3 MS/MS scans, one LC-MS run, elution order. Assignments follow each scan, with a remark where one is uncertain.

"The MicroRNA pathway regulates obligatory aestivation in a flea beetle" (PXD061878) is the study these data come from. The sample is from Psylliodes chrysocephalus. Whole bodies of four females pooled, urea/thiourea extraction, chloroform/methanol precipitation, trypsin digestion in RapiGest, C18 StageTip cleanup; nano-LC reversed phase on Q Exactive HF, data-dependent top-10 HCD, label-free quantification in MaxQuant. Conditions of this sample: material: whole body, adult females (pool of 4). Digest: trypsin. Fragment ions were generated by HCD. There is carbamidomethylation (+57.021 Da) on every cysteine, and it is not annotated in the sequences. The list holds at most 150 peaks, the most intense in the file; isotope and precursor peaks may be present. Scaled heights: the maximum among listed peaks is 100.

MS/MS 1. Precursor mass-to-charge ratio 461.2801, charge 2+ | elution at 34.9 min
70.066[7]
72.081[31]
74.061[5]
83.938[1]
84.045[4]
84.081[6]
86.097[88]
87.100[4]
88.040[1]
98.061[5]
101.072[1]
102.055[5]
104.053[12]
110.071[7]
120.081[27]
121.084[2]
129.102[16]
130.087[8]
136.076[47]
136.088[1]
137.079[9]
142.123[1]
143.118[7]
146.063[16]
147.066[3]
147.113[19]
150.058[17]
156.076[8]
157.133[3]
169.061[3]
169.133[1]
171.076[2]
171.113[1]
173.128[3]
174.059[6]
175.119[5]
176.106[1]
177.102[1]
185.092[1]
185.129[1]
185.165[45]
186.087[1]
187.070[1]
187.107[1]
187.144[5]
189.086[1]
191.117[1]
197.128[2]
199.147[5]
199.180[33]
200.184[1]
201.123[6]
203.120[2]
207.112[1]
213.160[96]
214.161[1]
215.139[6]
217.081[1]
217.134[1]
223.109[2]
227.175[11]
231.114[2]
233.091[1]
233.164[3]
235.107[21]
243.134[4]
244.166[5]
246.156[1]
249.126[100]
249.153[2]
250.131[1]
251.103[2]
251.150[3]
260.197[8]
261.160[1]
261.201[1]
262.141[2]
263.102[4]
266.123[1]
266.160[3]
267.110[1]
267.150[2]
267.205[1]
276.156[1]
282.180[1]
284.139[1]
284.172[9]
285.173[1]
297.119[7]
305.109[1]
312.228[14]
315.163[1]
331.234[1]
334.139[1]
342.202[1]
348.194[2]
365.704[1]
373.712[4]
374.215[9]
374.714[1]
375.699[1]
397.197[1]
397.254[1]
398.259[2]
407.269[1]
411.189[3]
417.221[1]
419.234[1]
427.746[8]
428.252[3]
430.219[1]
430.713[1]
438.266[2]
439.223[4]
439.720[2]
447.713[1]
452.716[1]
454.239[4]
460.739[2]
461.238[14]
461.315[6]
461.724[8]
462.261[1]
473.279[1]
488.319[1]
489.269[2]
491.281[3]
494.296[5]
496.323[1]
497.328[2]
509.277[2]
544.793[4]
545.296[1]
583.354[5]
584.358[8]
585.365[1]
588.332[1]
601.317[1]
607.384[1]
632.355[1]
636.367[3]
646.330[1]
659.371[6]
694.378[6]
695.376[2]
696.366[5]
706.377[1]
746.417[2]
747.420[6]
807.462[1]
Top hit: not identified

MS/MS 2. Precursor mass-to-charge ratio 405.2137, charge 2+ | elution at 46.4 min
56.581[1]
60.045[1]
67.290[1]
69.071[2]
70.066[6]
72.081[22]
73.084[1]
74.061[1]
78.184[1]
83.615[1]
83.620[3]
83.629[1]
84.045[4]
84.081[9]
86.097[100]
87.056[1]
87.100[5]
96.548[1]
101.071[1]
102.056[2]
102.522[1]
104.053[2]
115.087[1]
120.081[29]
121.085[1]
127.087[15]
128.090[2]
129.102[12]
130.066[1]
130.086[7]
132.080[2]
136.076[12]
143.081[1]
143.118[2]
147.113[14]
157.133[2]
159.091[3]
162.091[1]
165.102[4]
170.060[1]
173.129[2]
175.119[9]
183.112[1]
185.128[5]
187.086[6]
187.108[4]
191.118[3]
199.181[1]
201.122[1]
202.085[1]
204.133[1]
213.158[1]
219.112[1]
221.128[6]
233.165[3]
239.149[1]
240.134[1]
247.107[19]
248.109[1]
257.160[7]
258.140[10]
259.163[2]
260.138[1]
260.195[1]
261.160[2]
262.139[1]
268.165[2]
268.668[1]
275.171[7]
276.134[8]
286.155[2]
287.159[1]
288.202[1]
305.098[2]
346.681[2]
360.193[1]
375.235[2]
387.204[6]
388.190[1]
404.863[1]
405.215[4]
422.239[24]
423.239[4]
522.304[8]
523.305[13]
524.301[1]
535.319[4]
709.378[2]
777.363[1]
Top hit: no confident match

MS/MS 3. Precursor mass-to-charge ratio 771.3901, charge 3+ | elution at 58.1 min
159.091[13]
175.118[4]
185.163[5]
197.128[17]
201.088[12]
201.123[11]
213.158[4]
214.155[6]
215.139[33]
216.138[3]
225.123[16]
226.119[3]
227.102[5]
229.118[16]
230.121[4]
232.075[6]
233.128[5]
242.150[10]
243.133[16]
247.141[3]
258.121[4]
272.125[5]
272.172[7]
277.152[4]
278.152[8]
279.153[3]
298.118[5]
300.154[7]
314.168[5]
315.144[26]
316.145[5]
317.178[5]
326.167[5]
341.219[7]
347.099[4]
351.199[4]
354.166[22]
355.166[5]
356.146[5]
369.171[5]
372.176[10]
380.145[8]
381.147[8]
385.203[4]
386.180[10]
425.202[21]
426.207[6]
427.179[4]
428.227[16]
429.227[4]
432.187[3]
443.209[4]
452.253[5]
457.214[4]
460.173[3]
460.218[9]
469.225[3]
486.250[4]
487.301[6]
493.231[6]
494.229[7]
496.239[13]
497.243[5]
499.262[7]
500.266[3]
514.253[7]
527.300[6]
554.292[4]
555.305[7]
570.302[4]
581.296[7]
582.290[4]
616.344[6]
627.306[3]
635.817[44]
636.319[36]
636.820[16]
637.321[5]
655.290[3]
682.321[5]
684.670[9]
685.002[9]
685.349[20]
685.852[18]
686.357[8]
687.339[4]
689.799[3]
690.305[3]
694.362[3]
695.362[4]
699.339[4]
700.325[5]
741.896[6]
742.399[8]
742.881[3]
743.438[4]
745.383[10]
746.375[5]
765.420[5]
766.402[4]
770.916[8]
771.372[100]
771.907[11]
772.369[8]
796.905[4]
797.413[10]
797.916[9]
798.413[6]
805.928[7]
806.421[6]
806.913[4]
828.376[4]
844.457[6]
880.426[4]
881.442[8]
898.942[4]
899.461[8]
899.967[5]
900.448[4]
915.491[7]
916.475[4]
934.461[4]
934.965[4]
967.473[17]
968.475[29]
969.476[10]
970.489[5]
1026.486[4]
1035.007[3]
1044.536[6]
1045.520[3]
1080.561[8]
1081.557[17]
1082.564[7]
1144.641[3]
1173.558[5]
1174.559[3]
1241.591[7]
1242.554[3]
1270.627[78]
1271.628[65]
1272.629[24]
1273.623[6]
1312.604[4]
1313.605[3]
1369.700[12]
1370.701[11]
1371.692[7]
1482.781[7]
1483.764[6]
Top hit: unassigned
Several fragments fit a peptide of similar m/z: LDACLSDAIETGFK, charge 2, m/z 770.37; its peaks: b2 229.118, b3 300.154, y4 452.253, y5 581.296, y9 967.473, y10 1080.561